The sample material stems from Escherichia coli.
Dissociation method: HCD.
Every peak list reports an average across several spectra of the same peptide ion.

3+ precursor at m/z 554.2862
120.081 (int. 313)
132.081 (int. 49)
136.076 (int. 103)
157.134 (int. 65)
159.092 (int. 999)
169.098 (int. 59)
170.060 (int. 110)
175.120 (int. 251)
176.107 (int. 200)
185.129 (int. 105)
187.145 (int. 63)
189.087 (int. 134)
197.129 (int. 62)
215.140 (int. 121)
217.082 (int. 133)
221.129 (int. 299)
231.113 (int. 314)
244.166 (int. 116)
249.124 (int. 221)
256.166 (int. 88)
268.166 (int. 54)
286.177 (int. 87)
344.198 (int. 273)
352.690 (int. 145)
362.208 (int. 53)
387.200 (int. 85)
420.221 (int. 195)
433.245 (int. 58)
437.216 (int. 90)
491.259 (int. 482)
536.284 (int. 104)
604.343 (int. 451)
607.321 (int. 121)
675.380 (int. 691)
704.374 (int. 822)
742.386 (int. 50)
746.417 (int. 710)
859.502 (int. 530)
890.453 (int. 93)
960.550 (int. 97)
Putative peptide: GQNFPVLYNQLPDR (confidence 0.60); alternatively something unlisted (confidence 0.40)
What each peak is: 120.081: imm F, 136.076: imm Y, 175.120: y1, 387.200: y3, 742.386: y6